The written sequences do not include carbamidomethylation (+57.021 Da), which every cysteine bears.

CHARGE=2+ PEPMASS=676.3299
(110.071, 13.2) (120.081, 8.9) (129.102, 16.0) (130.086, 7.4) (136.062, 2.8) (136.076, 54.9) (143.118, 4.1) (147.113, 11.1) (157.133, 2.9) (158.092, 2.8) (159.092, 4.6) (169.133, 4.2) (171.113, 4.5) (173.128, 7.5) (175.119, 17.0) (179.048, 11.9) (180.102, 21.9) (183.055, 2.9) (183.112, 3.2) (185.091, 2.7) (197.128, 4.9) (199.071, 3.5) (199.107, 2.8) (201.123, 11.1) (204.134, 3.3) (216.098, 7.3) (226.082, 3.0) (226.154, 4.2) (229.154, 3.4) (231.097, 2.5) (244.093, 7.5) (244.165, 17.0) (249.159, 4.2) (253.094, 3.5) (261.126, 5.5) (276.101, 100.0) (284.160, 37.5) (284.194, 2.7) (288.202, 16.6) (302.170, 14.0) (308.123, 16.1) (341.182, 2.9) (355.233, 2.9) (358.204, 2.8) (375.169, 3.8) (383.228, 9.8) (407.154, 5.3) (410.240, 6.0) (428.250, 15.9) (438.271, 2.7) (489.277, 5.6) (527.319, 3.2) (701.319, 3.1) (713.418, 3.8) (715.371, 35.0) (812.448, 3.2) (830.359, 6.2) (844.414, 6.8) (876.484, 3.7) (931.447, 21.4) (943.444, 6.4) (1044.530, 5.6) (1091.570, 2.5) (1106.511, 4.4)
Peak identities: y1 at 175.119 | y5 at 489.277 | y7 at 715.371 | y8 at 844.414 | y9 at 931.447 | y10 at 1044.530 | b3 at 308.123 | y1-NH3 at 158.092 | y3-NH3 at 358.204 | int EGG-H2O at 226.082 | int EGG at 244.093 | immonium Y at 136.076
Proposed sequence: SGYLSEPEGGLSR 99%
PTMs: none
Molecular formula: C57H90N16O22
Calculated monoisotopic mass: 1350.6416 Da
Mass error: +2.7 ppm
Matched intensity: 28%
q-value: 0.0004
Precursor neutral mass: 1350.645 Da

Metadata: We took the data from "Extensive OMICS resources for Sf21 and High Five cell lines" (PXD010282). Species in the dataset: Spodoptera frugiperda and Trichoplusia ni. Sample conditions: strain: Sf21; material: cells; extract: tryptic peptides, high pH reversed-phase prefractionated; method: MaxQuant Andromeda peak list, HCD FTMS. The protease here was trypsin. Where isotope peaks gave a fragment's charge, it was converted to its singly charged m/z.